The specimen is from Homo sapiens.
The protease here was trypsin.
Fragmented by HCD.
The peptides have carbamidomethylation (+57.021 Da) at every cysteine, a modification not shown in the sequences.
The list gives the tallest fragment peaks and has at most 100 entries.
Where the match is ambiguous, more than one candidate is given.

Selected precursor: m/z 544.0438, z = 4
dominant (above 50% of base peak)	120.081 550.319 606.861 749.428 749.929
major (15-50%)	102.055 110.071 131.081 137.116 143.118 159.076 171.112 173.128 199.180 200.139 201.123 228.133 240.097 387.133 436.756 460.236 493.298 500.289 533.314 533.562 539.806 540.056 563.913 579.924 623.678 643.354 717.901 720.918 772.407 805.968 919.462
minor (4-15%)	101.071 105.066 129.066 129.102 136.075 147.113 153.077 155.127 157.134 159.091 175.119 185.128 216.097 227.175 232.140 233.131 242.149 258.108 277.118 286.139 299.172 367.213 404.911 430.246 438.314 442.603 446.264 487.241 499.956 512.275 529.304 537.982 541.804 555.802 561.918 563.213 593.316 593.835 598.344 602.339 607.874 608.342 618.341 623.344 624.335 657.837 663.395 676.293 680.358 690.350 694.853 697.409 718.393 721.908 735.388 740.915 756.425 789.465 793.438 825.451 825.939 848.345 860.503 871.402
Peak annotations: 175.119 y1; 232.140 y2; 436.756 y8++; 493.298 y9++; 550.319 y10++; 367.213 y10+++; 606.861 y11++; 404.911 y11+++; 663.395 y12++; 442.603 y12+++; 720.918 y13++; 749.428 y14++; 499.956 y14+++; 805.968 y15++; 159.076 b2; 563.213 b5; 676.293 b6; 848.345 b8; 541.804 y10-NH3++; 598.344 y11-NH3++; 740.915 y14-NH3++; 131.081 a2; 286.139 int IGD; 101.071 imm(Q); 102.055 imm(E); 500.289 y14+++ iso1; 749.929 y14++ iso1
Call: SAEQM[+15.9949]IGDIINLGLKGREGR (0.99)
Modifications: oxidation on M5 | Theoretical neutral mass: 2172.1321 Da | Precursor error: +6.4 ppm | Matched intensity: 40% | Protein match: Synemin (SYNM, O15061) | Species: Homo sapiens